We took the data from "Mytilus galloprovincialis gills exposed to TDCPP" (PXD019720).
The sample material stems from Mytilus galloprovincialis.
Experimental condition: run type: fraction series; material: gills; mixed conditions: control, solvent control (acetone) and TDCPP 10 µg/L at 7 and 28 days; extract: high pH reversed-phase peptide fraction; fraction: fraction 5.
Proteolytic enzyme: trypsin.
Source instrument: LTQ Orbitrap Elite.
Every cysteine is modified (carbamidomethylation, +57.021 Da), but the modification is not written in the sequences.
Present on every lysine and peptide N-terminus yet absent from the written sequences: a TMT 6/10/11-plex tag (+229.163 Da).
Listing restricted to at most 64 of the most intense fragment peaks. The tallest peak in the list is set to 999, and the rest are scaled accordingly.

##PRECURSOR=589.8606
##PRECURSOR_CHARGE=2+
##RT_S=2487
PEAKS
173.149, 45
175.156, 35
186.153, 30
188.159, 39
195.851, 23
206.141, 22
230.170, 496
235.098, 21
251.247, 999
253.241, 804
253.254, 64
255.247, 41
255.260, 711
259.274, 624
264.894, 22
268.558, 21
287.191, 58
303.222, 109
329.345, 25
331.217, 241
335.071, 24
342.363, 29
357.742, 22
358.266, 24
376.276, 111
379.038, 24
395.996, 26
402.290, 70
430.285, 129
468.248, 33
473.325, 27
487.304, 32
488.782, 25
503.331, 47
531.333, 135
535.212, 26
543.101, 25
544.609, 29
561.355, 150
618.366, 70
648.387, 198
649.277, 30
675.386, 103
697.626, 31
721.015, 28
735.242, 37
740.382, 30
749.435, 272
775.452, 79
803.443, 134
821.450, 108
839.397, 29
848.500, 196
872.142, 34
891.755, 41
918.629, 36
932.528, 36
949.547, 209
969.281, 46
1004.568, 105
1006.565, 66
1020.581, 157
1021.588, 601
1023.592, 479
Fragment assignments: 230.17 [tag ion] | 749.44 [y5] | 331.22 [b1] | 648.39 [y4] | 848.50 [y6] | 561.36 [y3] | 531.33 [b3] | 803.44 [b6] | 430.29 [b2] | 376.28 [y1] | 303.22 [a1] | 675.39 [b5] | 775.45 [a6] | 402.29 [a2] | 618.37 [b4] | 487.30 [y2-NH3] | 358.27 [y1-H2O]
Best hit: TVTSGQK (very high)
Calculated mass: 1177.7072 Da
Precursor mass error: -0.5 ppm
Intensity explained: 30%
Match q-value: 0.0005
Protein match: Outer dense fiber protein 3 (MGAL_10B080979, A0A8B6DGA0)
Protein's organism: Mytilus galloprovincialis
Residues whose order the peaks leave open: none